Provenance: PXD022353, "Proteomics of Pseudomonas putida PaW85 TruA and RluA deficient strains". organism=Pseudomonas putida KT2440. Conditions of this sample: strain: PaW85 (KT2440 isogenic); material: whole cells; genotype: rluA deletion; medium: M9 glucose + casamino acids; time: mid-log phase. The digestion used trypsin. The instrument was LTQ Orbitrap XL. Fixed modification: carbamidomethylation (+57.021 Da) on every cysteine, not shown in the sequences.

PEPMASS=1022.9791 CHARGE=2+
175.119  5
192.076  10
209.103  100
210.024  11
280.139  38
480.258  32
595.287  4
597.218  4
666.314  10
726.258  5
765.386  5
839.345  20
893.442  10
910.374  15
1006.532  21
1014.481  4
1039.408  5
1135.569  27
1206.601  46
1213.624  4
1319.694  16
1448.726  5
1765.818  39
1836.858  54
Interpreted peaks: 175.119 [y1] | 209.103 [b2] | 280.139 [b3] | 480.258 [y4] | 595.287 [y5] | 597.218 [b6] | 666.314 [y6] | 726.258 [b7] | 765.386 [y7] | 839.345 [b8] | 893.442 [y8] | 910.374 [b9] | 1006.532 [y9] | 1014.481 [p-NH3++] | 1135.569 [y10] | 1206.601 [y11] | 1319.694 [y12] | 1448.726 [y13] | 1765.818 [y16] | 1836.858 [y17]
Peptide matches:
* AHASDDELAELQVADFGTR [confident, 99%]
Molecular formula: C86H133N25O33
Calculated monoisotopic mass: 2043.9498 Da
Intensity explained: 94%
Backbone bonds with an ion: 13 of 18
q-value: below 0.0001
Protein match: Nicotinate phosphoribosyltransferase (pncB, Q88DF7)
Position in protein: 161-179
Species: Pseudomonas putida
Measured neutral mass: 2043.944 Da
Order taken from the database: A1-H2, S4-D6, F16-T18